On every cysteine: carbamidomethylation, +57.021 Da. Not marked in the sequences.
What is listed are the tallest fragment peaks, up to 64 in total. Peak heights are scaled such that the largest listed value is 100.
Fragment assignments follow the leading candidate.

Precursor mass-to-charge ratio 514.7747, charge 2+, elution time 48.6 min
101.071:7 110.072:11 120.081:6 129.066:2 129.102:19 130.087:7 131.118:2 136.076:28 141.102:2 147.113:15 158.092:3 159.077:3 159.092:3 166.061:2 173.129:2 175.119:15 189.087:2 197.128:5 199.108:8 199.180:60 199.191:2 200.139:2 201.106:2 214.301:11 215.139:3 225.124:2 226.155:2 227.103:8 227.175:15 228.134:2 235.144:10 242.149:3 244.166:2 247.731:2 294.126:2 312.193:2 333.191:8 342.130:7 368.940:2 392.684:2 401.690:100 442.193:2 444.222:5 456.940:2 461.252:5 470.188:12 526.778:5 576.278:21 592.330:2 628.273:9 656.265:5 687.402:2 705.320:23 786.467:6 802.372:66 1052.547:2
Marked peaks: 147.113 = y1 +K; 333.191 = y2 +W; 461.252 = y3 +Q; 576.278 = y4 +D; 705.320 = y5 +E; 802.372 = y6 +P; 401.690 = y6²⁺; 227.175 = b2 +LL; 129.102 = y1-H2O; 130.087 = y1-NH3; 444.222 = y3-NH3; 392.684 = y6-H2O²⁺; 199.180 = a2; 199.108 = int(PE-CO); 227.103 = int(PE); 342.130 = int(PED); 470.188 = int(PEDQ); 656.265 = int(PEDQW); 101.071 = immonium Q; 159.092 = immonium W
Top candidate: LLPEDQWK - 99%
Formula: C48H73N11O14; Theoretical neutral mass: 1027.5338 Da; Bonds covered: 6 of 7; Taxon: Mus musculus; Residues the ladder does not order: none

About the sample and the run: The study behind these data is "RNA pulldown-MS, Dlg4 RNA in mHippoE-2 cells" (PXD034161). Sample species: Mus musculus. Conditions of this sample: strain: mHippoE-2; material: hippocampal cell line lysate; extract: RNA pulldown, streptavidin-agarose, biotin elution. The enzyme used for digestion was trypsin. Recorded on Q Exactive HF.